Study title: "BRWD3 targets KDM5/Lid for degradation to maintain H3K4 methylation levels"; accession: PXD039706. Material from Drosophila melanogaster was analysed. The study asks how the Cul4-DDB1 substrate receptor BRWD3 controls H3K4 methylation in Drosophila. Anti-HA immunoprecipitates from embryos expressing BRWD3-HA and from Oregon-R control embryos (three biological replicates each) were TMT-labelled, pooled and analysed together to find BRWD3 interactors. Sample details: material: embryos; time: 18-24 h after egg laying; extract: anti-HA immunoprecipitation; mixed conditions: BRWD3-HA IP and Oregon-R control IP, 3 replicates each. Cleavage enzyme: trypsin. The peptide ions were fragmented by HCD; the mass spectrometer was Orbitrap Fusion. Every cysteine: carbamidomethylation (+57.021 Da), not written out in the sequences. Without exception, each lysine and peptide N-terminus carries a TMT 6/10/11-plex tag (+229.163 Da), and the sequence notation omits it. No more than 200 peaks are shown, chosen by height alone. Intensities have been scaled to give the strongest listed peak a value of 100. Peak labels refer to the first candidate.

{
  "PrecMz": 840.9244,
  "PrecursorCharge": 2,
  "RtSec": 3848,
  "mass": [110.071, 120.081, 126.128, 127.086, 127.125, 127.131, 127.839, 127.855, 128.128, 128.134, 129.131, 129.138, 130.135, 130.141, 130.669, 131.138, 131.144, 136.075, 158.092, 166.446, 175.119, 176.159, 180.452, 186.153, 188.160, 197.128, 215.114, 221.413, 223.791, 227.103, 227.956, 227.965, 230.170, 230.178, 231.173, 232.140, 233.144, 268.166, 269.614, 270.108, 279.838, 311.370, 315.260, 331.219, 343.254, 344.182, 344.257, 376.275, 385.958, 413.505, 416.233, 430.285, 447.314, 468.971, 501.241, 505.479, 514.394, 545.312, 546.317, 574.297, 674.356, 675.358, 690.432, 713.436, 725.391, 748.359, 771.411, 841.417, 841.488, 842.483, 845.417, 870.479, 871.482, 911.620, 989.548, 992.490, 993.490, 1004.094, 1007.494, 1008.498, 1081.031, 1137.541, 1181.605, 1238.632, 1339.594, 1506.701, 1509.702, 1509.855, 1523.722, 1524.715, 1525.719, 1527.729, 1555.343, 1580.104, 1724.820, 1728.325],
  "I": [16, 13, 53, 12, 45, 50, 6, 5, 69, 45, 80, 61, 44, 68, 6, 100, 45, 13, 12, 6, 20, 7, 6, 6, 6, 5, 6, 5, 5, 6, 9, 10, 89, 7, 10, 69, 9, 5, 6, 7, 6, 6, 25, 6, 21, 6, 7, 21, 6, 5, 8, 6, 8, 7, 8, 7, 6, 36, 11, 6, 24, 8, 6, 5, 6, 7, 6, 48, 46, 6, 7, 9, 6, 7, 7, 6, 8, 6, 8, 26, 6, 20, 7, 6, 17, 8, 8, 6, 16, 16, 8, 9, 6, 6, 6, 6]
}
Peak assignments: 175.119 = y1 +R, 232.140 = y2 +G, 501.241 = y5 +GPD, 1007.494 = y9, 343.254 = b1 +L, 430.285 = b2 +S, 545.312 = b3 +D, 674.356 = b4 +E, 771.411 = b5 +P, 870.479 = b6 +V, 158.092 = y1-NH3, 215.114 = y2-NH3, 315.260 = a1, 842.483 = a6, 270.108 = internal-GPD, 120.081 = imm. F, 136.075 = imm. Y, 230.170 = cleaved tag, 126.128 = tag reporter, 127.125 = tag reporter, 127.131 = tag reporter, 128.128 = tag reporter, 128.134 = tag reporter, 129.131 = tag reporter, 129.138 = tag reporter, 130.135 = tag reporter, 130.141 = tag reporter, 131.138 = tag reporter, 131.144 = tag reporter, 231.173 = cleaved tag M+1, 233.144 = y2 M+1, 344.257 = b1 M+1, 546.317 = b3 M+1, 675.358 = b4 M+1, 871.482 = b6 M+1
Peptide matches:
1. LSDEPVFYGPDGR (almost certain)
Modified residues: only the fixed ones
Calculated monoisotopic mass: 1679.8358 Da
Precursor error: -0.9 ppm
Share of listed intensity explained: 66%
Cleavages seen: 9 of 12
Protein match: SD01637p (Paip1, Q7K581)
Protein positions: 494-506
Organism: Drosophila melanogaster
Stretches of unproven order: F7-Y8, G9-D11